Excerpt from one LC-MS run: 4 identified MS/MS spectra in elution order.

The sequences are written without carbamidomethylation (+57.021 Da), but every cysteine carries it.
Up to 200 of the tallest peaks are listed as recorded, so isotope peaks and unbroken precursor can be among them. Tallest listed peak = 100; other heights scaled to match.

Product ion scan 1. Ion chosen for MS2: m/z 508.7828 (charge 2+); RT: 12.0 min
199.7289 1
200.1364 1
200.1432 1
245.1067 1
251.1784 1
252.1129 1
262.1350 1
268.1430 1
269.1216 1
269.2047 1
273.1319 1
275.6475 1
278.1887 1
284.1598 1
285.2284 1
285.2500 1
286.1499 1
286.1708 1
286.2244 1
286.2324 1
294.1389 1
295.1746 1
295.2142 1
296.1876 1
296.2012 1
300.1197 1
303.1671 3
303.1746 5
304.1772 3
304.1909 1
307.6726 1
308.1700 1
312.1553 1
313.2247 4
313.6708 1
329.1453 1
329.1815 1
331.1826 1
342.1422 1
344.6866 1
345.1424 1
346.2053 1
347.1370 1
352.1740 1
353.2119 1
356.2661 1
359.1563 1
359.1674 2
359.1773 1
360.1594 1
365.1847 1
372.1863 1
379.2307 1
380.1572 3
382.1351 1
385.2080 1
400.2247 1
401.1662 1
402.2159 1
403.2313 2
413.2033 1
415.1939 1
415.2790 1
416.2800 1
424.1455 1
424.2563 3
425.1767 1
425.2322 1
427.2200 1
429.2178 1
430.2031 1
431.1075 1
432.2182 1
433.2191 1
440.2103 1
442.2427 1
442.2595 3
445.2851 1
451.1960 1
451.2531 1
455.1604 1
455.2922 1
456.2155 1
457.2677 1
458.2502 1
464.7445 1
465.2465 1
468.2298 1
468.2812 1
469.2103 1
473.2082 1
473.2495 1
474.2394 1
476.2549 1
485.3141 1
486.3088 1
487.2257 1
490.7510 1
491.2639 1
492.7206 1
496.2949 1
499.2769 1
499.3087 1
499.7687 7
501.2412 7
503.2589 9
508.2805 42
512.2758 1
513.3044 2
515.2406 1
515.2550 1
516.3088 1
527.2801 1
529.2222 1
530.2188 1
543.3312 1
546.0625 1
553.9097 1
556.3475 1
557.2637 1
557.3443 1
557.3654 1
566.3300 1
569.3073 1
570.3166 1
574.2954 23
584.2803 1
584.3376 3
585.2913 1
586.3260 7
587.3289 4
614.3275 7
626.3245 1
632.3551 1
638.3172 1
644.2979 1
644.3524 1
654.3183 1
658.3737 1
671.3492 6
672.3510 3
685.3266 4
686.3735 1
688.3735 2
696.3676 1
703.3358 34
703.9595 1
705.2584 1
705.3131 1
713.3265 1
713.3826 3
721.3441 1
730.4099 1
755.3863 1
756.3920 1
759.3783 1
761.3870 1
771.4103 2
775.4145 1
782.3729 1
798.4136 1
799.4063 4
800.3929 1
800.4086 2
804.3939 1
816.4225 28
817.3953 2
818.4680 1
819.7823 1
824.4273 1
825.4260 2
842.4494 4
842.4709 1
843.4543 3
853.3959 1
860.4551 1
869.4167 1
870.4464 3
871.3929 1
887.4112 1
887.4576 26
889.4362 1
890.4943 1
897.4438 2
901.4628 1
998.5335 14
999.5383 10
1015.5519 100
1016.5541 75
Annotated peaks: y3-NH3 at 329.18 | b3-NH3 at 342.14 | y3 at 346.21 | b3 at 359.17 | y4 at 403.23 | b4 at 430.20 | a5 at 473.25 | p-H2O^2+ at 499.77 | b5 at 501.24 | y5 at 516.31 | b6 at 614.33 | b7-NH3 at 654.32 | b7 at 671.35 | b7 13C at 672.35 | a8 at 771.41 | b8-NH3 at 782.37 | b8 at 799.41 | b8 13C at 800.41 | a9 at 842.45 | a9 13C at 843.45 | y9 at 860.46 | b9 at 870.45 | p at 1016.55
Candidates, best first:
  RSDAALGQAK [90%]
Further peaks fit a co-eluting peptide: KAIEAAEQR (2+, m/z 508.28): b3 at 313.22 | y3 at 432.22 | y4 at 503.26 | b5 at 513.30 | y5 at 574.30 | b6 at 584.34 | y6 at 703.34 | b7 at 713.38 | y7 at 816.42 | y8 at 887.46

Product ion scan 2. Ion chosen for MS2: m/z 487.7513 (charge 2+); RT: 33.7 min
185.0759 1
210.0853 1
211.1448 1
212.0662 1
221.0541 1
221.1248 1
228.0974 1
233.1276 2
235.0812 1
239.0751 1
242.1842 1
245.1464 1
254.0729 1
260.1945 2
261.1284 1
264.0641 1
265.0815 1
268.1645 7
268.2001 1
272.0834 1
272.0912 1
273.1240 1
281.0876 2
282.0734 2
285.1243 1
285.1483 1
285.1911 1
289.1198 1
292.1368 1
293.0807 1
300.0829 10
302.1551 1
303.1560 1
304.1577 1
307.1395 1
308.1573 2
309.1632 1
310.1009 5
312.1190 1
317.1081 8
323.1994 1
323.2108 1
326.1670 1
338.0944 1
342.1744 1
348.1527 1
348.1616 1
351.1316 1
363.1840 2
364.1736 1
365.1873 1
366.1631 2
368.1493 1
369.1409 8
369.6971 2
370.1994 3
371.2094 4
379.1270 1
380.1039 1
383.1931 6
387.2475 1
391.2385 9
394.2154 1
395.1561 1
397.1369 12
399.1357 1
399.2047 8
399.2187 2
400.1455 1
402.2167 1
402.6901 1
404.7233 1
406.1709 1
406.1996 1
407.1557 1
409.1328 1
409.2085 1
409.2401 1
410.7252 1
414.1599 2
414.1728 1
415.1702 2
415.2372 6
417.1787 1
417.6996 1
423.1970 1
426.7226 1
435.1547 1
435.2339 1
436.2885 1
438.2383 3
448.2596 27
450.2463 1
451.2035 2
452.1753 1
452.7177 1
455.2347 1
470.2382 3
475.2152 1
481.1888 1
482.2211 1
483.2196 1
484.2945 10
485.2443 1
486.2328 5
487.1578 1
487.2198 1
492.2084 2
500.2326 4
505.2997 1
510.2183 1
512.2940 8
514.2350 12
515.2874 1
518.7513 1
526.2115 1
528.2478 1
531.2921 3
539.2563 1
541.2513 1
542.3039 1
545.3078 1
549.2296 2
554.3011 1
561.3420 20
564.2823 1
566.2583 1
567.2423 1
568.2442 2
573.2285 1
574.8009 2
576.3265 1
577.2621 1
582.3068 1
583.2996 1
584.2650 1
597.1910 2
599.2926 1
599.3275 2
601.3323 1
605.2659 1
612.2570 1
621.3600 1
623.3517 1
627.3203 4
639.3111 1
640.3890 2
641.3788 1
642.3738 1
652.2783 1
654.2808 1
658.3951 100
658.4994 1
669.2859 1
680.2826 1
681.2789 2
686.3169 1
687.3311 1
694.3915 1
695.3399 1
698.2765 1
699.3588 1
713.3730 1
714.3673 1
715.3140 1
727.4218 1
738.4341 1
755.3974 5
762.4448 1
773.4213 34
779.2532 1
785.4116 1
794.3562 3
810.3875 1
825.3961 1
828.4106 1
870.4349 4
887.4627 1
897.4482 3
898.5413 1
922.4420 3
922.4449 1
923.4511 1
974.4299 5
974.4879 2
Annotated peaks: int PL at 211.14 | y2-H2O at 242.18 | y2 at 260.19 | int PLG at 268.16 | b3-NH3 at 300.08 | int LGM at 302.16 | b3 at 317.11 | int DPLG at 383.19 | y3 at 391.24 | b4-NH3 at 397.14 | int PLGM at 399.20 | b4 at 414.16 | int LGMI at 415.24 | y8-H2O^2+ at 435.23 | y4 at 448.26 | b5-NH3 at 510.22 | y5 at 561.34 | b6-H2O at 566.26 | b6-NH3 at 567.24 | b6 at 584.27 | y6-NH3 at 641.38 | y6 at 658.40 | b7-NH3 at 698.28 | b7 at 715.31 | y7 at 773.42 | b8-H2O at 810.39 | y8-NH3 at 870.43 | y8 at 887.46
Candidates, best first:
  SNDPLGMIK [99%]

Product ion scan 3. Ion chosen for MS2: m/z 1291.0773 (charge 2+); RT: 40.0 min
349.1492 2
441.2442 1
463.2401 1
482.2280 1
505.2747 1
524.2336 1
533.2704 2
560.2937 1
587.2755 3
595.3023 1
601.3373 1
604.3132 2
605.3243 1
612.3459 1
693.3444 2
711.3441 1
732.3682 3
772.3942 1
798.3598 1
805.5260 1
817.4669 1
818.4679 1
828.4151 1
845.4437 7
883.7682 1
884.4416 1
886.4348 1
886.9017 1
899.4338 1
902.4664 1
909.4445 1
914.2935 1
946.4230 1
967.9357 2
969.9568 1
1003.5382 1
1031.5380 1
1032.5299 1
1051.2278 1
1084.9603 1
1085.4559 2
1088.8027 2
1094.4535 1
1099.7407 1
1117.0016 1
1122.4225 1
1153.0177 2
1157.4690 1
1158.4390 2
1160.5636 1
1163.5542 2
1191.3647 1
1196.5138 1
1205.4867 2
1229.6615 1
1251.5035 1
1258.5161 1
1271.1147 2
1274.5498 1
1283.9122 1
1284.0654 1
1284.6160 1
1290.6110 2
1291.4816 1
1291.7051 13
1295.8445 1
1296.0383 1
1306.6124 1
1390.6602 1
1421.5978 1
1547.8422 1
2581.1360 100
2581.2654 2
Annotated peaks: b3 at 349.15 | a5 at 505.27 | y4 at 524.23 | b5 at 533.27 | b6-NH3 at 587.28 | b6 at 604.31 | b7 at 732.37 | b8-NH3 at 828.42 | b8 at 845.44 | b9 at 902.47 | y19^2+ at 1117.00 | y9 at 1157.47 | b11 at 1160.56 | y10 at 1258.52 | b12-NH3 at 1306.61 | y11 at 1421.60 | p at 2581.14
Candidates, best first:
  YNALAAQLGEEYTDELM(+15.99)EEM(+15.99)TK [90%]

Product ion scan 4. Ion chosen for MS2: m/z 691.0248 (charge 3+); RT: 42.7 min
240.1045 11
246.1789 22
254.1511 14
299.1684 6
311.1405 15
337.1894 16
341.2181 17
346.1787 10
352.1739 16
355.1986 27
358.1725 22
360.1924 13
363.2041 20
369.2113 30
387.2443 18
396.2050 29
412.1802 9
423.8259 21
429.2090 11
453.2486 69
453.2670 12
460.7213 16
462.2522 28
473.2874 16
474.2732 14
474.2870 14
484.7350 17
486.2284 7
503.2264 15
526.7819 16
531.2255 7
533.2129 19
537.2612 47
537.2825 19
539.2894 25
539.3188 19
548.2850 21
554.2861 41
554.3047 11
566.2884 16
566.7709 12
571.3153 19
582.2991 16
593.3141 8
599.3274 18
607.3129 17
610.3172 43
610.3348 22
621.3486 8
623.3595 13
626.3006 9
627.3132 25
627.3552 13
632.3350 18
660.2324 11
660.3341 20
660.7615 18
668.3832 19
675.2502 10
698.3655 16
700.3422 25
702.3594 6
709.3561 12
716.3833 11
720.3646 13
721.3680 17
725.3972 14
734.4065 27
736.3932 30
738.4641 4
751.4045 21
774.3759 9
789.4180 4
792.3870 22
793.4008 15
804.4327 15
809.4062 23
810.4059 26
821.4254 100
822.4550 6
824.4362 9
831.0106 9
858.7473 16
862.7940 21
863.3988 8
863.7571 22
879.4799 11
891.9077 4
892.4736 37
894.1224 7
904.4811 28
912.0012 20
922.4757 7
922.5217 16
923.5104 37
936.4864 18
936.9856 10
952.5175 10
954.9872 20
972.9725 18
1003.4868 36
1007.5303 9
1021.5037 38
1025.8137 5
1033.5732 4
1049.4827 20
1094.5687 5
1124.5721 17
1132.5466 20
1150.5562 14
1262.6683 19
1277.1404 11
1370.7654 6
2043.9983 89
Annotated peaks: int PGV at 254.15 | int PGVT at 355.20 | y3 at 360.19 | int PSAL at 369.21 | b5 at 453.25 | y4 at 473.29 | b6-NH3 at 537.26 | b6 at 554.29 | y10-H2O^2+ at 566.29 | y10-NH3^2+ at 566.77 | y13-NH3^2+ at 702.36 | b8-H2O at 720.36 | y6 at 734.41 | b9-NH3 at 792.39 | b9 at 809.41 | y7 at 821.43 | y8 at 892.47 | b10-H2O at 904.48 | y18^2+ at 936.49 | y18^2+ 13C at 936.99 | y9-H2O at 1003.49 | y9 at 1021.50 | y10-NH3 at 1132.55 | y11 at 1262.67
Candidates, best first:
  QAPGVTPSALQEASNFLNAR [99%]

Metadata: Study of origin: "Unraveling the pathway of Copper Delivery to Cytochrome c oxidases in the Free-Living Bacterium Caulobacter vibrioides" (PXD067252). The sample originates from Caulobacter vibrioides NA1000. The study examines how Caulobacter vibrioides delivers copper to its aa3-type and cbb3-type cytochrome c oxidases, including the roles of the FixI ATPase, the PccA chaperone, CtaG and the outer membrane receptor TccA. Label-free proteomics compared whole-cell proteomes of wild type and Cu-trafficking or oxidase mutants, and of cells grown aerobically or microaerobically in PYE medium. Conditions of this sample: strain: NA1000; material: whole cells. Protease for the digest: trypsin. Source instrument: timsTOF Pro.